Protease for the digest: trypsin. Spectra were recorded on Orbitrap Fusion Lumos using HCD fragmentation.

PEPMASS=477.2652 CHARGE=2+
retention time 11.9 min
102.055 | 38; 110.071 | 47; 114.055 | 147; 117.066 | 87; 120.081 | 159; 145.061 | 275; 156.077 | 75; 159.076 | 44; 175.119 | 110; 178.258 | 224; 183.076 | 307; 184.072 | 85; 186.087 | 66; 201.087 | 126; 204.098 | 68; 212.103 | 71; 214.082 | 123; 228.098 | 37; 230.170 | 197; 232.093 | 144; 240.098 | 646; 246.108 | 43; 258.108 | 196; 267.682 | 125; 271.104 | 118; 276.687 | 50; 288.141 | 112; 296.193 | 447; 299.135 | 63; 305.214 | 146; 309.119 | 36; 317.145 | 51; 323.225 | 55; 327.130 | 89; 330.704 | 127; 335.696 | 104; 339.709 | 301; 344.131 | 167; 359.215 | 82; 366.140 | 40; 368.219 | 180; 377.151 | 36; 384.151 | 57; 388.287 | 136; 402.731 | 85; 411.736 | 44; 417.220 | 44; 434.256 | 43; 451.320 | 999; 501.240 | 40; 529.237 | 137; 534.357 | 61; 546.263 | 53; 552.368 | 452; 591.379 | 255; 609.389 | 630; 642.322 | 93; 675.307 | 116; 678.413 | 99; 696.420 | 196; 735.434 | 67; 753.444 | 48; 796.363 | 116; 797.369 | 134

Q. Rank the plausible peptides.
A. [Acetyl]-ASGSGTK[TMTpro]
How sure: almost certain, 99%

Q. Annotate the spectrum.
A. 451.320: y1 | 240.098: b3-H2O | 609.389: y3 | 552.368: y2 | 183.076: b2-H2O | 339.709: y4-H2O++ | 145.061: int SG | 591.379: y3-H2O | 696.420: y4 | 258.108: b3 | 368.219: y5-H2O++ | 114.055: b1 | 305.214: tag ion | 232.093: int SGS | 201.087: b2 | 214.082: int SGS-H2O | 678.413: y4-H2O | 327.130: b4-H2O | 117.066: int SG-CO | 735.434: y5-H2O | 534.357: y2-H2O | 384.151: b5-H2O | 753.444: y5 | 411.736: y6-H2O++ | 159.076: int GT | 246.108: int SGT | 228.098: int SGT-H2O

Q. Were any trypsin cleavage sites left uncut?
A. None.